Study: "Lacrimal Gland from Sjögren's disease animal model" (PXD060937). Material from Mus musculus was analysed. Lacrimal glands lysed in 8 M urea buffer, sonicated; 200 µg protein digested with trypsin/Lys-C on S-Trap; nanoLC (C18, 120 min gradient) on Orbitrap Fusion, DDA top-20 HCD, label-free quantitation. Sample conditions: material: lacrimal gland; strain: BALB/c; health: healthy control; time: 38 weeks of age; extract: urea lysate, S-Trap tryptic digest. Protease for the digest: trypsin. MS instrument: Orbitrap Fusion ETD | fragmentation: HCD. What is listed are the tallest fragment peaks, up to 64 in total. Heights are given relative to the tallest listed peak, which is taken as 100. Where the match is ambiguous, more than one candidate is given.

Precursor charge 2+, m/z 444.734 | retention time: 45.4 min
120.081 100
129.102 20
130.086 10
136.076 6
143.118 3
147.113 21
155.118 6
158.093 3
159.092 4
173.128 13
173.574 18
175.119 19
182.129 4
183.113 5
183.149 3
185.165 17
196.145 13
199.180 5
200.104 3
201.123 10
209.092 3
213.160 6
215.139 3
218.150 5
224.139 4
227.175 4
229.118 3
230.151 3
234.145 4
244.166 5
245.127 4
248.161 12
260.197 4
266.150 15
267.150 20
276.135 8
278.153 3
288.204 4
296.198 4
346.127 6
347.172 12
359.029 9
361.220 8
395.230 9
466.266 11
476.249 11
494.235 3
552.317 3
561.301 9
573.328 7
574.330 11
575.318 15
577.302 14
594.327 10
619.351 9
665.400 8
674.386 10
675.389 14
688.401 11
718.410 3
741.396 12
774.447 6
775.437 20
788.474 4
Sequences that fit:
1. FFQAFTK (prob. 99%)
Theoretical neutral mass: 887.4541 Da; Share of listed intensity explained: 41%; Backbone bonds with an ion: 6 of 6; Species: Mus musculus; Precursor neutral mass: 887.453 Da
Peaks accounted for: 120.081 immonium F, 129.102 y1-H2O+, 130.086 y1-NH3+, 147.113 y1+, 230.151 y2-H2O+, 248.161 y2+, 267.150 a2+, 347.172 internal FQA, 395.230 y3+, 466.266 y4+, 494.235 b4+, 577.302 y5-NH3+, 594.327 y5+, 741.396 y6+